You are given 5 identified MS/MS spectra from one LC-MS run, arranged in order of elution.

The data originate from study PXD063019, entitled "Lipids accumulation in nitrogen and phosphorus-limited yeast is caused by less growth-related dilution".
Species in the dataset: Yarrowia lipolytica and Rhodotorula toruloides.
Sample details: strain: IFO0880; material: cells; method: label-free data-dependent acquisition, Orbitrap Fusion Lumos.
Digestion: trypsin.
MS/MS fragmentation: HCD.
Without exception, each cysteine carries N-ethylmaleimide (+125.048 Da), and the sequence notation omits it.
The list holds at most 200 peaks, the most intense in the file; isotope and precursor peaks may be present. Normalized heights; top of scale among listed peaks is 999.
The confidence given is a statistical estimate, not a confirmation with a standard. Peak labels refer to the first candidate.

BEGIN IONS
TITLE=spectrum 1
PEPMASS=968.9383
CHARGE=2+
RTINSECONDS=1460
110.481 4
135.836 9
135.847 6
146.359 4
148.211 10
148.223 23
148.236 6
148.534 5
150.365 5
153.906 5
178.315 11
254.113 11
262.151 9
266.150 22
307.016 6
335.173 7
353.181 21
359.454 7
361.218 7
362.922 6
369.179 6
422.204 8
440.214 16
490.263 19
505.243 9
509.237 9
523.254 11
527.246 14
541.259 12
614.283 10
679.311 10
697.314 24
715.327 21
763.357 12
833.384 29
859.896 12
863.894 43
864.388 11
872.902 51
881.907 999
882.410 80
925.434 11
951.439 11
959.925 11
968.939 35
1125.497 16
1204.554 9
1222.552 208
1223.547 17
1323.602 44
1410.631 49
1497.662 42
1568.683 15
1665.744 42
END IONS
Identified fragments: 262.151 is y(2), 361.218 is y(3), 490.263 is y(4), 763.357 is y(7), 951.439 is y(9), 1125.497 is y(11), 1222.552 is y(12), 1323.602 is y(13), 1410.631 is y(14), 1497.662 is y(15), 1568.683 is y(16), 1665.744 is y(17), 833.384 is y(17)²⁺, 881.907 is y(18)²⁺, 925.434 is y(19)²⁺, 369.179 is b(4), 440.214 is b(5), 527.246 is b(6), 614.283 is b(7), 715.327 is b(8), 1204.554 is y(12)-H2O, 872.902 is y(18)-H2O²⁺, 254.113 is b(3)-H2O, 422.204 is b(5)-H2O, 509.237 is b(6)-H2O, 697.314 is b(8)-H2O, 959.925 is precursor-H2O²⁺, 968.939 is precursor²⁺, 266.150 is PPA internal, 353.181 is SPPA internal, 541.259 is PPASST internal, 882.410 is y(18)²⁺ 13C, 1223.547 is y(12) 13C
Best candidate: SSPPASSTPSSSTSADEVSR
Match probability: 99%
Species: Rhodotorula toruloides; Order not fixed by the main ion series: S12-T13, S14-D16, S19-R20

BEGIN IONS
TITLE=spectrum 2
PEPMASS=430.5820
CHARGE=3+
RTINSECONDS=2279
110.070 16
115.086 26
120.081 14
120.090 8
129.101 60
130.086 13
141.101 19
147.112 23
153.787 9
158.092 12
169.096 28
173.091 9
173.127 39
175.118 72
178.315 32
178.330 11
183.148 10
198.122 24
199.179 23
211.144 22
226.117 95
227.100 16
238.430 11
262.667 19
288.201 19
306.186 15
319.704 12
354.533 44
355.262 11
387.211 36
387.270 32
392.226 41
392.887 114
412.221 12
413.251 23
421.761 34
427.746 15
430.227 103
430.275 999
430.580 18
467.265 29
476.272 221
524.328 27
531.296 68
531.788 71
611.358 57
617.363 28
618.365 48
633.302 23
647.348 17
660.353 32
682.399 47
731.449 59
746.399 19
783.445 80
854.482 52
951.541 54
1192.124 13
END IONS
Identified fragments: 175.118 is y(1), 288.201 is y(2), 387.270 is y(3), 524.328 is y(4), 262.667 is y(4)²⁺, 611.358 is y(5), 306.186 is y(5)²⁺, 682.399 is y(6), 783.445 is y(7), 392.226 is y(7)²⁺, 854.482 is y(8), 427.746 is y(8)²⁺, 951.541 is y(9), 476.272 is y(9)²⁺, 392.887 is y(11)³⁺, 211.144 is b(2), 158.092 is y(1)-NH3, 467.265 is y(9)-H2O²⁺, 531.296 is y(10)-H2O²⁺, 531.788 is y(10)-NH3²⁺, 183.148 is a(2), 430.580 is precursor³⁺, 141.101 is PA-CO internal, 169.096 is PA internal, 173.091 is AT internal, 198.122 is PQ-CO internal, 226.117 is PQ internal, 110.070 is imm(H)
Best candidate: LPQPATASHVLR
Match probability: 99%
Order not fixed by the main ion series: none

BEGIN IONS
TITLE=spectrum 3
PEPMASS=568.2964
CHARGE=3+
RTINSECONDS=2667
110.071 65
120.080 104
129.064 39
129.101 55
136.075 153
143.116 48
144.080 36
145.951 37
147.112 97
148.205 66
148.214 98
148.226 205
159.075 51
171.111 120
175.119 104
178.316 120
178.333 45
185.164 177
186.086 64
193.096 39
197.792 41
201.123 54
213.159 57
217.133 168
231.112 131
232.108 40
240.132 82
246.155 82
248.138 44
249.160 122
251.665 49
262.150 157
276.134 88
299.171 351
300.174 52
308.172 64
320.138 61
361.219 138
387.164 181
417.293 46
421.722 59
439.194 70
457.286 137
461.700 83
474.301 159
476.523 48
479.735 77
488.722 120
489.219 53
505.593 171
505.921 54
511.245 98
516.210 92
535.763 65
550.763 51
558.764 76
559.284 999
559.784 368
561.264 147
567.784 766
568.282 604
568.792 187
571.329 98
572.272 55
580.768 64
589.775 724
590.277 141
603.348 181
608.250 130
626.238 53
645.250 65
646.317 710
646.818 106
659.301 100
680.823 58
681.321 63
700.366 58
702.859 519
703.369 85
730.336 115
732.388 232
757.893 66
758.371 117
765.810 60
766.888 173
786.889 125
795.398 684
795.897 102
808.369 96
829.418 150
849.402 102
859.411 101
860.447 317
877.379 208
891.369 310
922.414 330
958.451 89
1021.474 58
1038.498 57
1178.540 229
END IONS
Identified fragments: 147.112 is y(1), 457.286 is y(4), 571.329 is y(5), 700.366 is y(6), 829.418 is y(7), 958.451 is y(8), 479.735 is y(8)²⁺, 561.264 is y(9)²⁺, 1178.540 is y(10), 589.775 is y(10)²⁺, 646.317 is y(11)²⁺, 702.859 is y(12)²⁺, 766.888 is y(13)²⁺, 795.398 is y(14)²⁺, 171.111 is b(2), 299.171 is b(3), 129.101 is y(1)-H2O, 580.768 is y(10)-H2O²⁺, 758.371 is y(13)-NH3²⁺, 786.889 is y(14)-NH3²⁺, 143.116 is a(2), 136.075 is imm(Y), 300.174 is b(3) 13C, 590.277 is y(10)²⁺ 13C, 646.818 is y(11)²⁺ 13C, 795.897 is y(14)²⁺ 13C
Best candidate: LGQLLGYEEENPRGK
Match probability: 99%
Order not fixed by the main ion series: P12-G14

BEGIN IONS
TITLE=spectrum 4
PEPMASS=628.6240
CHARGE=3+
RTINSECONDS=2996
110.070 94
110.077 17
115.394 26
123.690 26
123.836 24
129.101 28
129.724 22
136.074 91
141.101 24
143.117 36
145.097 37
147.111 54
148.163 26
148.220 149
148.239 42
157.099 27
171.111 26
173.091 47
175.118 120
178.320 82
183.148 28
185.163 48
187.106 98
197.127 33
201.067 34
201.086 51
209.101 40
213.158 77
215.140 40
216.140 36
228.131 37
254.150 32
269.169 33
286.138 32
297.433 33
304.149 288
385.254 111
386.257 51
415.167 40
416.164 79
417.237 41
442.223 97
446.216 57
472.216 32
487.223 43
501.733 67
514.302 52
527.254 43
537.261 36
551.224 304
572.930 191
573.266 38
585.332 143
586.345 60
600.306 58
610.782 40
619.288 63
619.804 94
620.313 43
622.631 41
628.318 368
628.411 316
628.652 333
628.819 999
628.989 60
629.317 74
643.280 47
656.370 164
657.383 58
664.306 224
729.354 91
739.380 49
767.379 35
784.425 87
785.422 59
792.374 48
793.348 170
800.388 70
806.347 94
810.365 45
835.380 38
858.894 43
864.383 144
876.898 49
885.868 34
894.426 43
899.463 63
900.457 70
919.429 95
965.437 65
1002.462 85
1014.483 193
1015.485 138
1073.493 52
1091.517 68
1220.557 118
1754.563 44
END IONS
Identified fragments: 175.118 is y(1), 551.224 is y(4), 664.306 is y(5), 793.348 is y(6), 864.383 is y(7), 965.437 is y(8), 643.280 is b(6), 806.347 is b(7), 919.429 is b(8), 1091.517 is b(10), 1220.557 is b(11), 610.782 is b(11)²⁺, 487.223 is y(4)-CH4SO, 600.306 is y(5)-CH4SO, 729.354 is y(6)-CH4SO, 800.388 is y(7)-CH4SO, 1002.462 is b(9)-H2O, 501.733 is b(9)-H2O²⁺, 1073.493 is b(10)-H2O, 537.261 is b(10)-H2O²⁺, 110.070 is imm(H), 136.074 is imm(Y)
Best candidate: SGTPHYYLTAEINM(+15.99)DR
Match probability: 99%
Order not fixed by the main ion series: S1-Y6, N13-D15

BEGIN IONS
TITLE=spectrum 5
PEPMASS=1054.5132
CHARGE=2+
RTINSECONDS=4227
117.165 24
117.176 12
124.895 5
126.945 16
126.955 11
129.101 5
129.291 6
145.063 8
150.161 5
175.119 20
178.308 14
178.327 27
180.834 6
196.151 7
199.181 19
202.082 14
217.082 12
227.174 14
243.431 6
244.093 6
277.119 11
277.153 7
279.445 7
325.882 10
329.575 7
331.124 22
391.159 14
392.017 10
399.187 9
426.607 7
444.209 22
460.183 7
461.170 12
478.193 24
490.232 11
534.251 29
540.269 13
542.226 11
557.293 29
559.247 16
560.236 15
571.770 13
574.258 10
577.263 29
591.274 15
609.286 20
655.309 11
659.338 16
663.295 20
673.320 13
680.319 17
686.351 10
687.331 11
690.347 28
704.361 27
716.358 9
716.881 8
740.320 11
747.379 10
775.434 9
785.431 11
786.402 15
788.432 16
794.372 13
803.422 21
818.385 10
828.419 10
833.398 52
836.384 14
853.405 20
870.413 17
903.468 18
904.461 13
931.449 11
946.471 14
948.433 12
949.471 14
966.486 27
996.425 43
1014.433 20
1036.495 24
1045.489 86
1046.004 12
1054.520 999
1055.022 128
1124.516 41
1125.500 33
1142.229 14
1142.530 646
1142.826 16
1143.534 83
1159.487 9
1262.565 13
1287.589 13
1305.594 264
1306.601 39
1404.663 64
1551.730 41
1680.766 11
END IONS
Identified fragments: 534.251 is y(5), 663.295 is y(6), 833.398 is y(8), 948.433 is y(9), 1045.489 is y(10), 1142.530 is y(11), 571.770 is y(11)²⁺, 1305.594 is y(12), 1404.663 is y(13), 1551.730 is y(14), 1680.766 is y(15), 227.174 is b(2), 557.293 is b(5), 704.361 is b(6), 803.422 is b(7), 966.486 is b(8), 129.101 is y(1)-H2O, 1124.516 is y(11)-H2O, 1125.500 is y(11)-NH3, 1287.589 is y(12)-H2O, 540.269 is b(5)-NH3, 686.351 is b(6)-H2O, 687.331 is b(6)-NH3, 786.402 is b(7)-NH3, 949.471 is b(8)-NH3, 199.181 is a(2), 775.434 is a(7), 1046.004 is precursor-NH3²⁺, 202.082 is SN internal, 244.093 is NE internal, 277.119 is EF internal, 331.124 is SNE internal, 391.159 is NEF internal, 444.209 is LSNE internal, 478.193 is SNEF internal, 490.232 is NEFV internal, 609.286 is PPDGLE internal, 1143.534 is y(11) 13C, 1306.601 is y(12) 13C
Best candidate: LLSNEFVYPPDGLEANSDK
Match probability: 99%
Order not fixed by the main ion series: S3-N4, G12-L13, A15-K19